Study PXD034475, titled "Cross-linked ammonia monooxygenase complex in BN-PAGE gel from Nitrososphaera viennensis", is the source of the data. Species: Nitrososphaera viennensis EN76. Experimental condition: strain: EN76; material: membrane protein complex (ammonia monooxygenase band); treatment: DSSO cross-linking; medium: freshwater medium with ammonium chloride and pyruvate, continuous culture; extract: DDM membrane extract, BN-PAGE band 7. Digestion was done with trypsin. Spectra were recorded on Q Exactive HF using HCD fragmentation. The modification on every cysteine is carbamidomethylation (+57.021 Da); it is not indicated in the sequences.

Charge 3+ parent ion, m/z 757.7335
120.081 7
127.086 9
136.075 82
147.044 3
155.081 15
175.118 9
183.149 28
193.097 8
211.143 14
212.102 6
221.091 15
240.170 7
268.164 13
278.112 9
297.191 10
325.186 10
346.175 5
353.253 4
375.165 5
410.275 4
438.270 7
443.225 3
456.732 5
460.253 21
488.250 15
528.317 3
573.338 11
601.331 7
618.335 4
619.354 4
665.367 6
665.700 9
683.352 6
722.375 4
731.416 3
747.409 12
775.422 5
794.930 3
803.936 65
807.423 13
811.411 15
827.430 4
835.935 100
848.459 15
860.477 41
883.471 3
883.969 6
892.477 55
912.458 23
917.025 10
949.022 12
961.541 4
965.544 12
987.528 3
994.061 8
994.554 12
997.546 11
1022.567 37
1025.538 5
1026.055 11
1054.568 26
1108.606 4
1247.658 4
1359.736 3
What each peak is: y15²⁺ 835.935 | immonium Y 136.075 | y15-CH4SO²⁺ 803.936 | y16²⁺ 892.477 | y16-CH4SO²⁺ 860.477 | y20-CH4SO²⁺ 1022.567 | int. PI-CO 183.149 | y20²⁺ 1054.568 | y8 912.458 | a5 460.253 | b5 488.250 | b2 221.091 | y7 811.411 | y8-CH4SO 848.459 | int. GP 155.081 | int. PI 211.143 | int. GPI 268.164 | y14²⁺ 807.423 | y19-CH4SO²⁺+i 994.554 | y17²⁺ 949.022 | y18-CH4SO²⁺ 965.544 | y7-CH4SO 747.409 | y19²⁺ 1026.055 | y18²⁺ 997.546 | a6 573.338 | int. GGPI 325.186 | y17-CH4SO²⁺ 917.025 | y18³⁺+i 665.700 | int. GP-CO 127.086 | y1 175.118 | b3 278.112 | a2 193.097 | y19-CH4SO²⁺ 994.061 | b6 601.331 | int. PIIGG 438.270 | immonium F 120.081 | int. GGP 212.102 | y5 683.352 | y18³⁺ 665.367 | y16-NH3²⁺ 883.969 | y14-CH4SO²⁺ 775.422 | y9 1025.538 | b4 375.165 | y8²⁺ 456.732 | y10-CH4SO 1108.606 | y5-CH4SO 619.354 | y15-NH3²⁺ 827.430 | y12²⁺ 722.375 | y9-CH4SO 961.541 | b16²⁺ 794.930 | b13 1359.736 | y16-H2O²⁺ 883.471
What it could be: {"YGGPIIGGIRDFITGAFM(ox)LTR": "99%"}
Modifications: oxidation on M18
Elemental formula: C104H163N27O28S
Calculated mass: 2270.1882 Da
Share of listed intensity explained: 94%
Backbone bonds with an ion: 13 of 20
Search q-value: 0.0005
Source protein: Multifunctional fusion protein (rpoA, A0A060HJ87)
Protein positions: 547-567
Neutral mass: 2270.179 Da